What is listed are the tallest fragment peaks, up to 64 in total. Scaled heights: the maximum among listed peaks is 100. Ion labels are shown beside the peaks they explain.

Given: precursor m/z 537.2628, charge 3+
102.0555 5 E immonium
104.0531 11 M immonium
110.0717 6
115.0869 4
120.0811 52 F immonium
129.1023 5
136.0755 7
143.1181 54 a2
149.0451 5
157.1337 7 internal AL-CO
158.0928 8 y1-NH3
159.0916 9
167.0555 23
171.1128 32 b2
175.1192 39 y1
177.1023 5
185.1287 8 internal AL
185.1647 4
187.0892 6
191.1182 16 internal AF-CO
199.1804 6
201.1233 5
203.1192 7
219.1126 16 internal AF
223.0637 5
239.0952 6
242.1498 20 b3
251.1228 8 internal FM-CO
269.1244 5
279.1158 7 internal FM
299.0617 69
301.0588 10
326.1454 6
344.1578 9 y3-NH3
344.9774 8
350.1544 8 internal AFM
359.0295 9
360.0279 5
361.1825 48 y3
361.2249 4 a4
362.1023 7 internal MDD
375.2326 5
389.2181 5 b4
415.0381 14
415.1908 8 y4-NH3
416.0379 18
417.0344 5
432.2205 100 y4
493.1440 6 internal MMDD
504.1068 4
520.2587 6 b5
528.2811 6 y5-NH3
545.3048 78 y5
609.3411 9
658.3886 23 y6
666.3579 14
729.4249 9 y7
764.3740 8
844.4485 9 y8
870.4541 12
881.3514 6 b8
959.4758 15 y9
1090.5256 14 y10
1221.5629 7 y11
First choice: AVAFMMDDALLAGER, 0.99
Modified residues: none; Molecular formula: C69H112N18O22S2; Precursor error: +1.6 ppm; Explained intensity: 68%; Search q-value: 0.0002; Neutral mass: 1608.767 Da

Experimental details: The digesting enzyme was trypsin. Instrument for these spectra: Q Exactive.